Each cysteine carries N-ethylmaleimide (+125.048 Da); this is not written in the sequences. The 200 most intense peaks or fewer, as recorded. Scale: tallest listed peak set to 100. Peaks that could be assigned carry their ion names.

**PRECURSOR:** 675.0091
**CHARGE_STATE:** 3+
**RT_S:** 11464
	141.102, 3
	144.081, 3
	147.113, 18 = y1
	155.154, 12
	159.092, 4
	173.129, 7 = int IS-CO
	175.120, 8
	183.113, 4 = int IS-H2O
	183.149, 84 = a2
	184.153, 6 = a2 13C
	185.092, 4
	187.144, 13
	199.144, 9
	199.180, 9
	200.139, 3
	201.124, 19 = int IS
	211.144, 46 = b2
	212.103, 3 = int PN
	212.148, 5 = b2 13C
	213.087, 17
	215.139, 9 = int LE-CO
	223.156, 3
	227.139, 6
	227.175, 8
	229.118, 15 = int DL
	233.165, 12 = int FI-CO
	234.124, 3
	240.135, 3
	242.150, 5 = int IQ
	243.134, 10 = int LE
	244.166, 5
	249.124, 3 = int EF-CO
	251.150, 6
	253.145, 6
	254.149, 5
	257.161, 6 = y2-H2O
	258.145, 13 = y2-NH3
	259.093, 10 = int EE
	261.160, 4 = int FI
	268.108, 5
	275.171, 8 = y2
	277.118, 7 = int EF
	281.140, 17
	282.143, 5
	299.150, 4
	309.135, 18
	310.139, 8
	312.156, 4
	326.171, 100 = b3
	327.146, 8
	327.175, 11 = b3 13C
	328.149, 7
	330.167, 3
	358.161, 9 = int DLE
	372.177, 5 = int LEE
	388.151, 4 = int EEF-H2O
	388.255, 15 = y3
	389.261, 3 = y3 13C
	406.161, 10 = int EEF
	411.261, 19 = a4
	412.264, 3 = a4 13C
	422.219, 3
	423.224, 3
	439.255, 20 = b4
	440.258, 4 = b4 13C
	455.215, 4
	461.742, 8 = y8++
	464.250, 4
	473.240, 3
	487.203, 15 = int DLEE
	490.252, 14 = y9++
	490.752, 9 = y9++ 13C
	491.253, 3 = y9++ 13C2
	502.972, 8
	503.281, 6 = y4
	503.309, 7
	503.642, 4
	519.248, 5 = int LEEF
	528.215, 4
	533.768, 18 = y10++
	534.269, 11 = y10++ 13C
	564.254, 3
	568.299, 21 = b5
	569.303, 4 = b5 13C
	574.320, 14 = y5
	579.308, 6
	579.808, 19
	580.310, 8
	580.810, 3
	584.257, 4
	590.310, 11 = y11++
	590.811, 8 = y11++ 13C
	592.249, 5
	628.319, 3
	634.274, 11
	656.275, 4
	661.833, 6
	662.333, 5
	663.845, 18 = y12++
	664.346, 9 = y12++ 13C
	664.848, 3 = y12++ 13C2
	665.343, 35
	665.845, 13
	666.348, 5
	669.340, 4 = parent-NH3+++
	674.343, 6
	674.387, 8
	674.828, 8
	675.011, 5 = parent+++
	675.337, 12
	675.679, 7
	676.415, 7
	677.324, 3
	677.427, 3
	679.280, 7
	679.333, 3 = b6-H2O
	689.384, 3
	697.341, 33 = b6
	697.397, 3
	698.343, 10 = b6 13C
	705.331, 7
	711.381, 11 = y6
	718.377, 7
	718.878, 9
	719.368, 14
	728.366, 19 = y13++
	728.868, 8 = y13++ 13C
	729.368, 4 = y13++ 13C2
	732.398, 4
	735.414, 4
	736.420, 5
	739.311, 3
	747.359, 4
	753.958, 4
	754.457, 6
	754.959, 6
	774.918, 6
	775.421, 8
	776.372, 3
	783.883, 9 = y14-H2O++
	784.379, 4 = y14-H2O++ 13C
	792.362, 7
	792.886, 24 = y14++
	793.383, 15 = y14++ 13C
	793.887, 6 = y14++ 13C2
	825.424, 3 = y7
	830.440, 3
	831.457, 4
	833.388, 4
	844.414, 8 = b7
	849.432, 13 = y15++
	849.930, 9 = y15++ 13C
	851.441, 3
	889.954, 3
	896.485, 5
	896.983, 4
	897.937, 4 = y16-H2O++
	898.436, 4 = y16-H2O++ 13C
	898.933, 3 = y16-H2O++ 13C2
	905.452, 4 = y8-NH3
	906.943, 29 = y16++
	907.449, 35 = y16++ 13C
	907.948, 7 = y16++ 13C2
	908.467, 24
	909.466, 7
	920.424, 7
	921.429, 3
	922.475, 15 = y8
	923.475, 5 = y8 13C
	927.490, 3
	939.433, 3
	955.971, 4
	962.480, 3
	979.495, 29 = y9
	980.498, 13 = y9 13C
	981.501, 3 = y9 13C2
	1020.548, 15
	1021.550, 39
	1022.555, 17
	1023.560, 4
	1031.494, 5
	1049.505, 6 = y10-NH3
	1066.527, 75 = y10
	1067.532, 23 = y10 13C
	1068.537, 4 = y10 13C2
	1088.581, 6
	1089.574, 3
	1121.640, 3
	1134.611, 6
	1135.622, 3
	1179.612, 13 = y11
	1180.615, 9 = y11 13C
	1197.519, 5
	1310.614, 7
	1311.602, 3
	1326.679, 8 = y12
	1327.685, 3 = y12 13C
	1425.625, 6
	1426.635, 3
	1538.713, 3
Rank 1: (+26)-LADLEEFISGPNHADIQK
Match confidence: probable, 85%
Mass error: -0.2 ppm
Backbone bonds with an ion: 16 of 17
Source protein: Clathrin heavy chain (Chc, P29742)
Residues: 1184-1201
Species: Drosophila melanogaster

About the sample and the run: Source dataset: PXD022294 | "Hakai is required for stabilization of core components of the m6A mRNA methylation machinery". The sample comes from Drosophila melanogaster. Proteins were cut into peptides with trypsin. Fragmentation was carried out by HCD, with Q Exactive Plus as the instrument.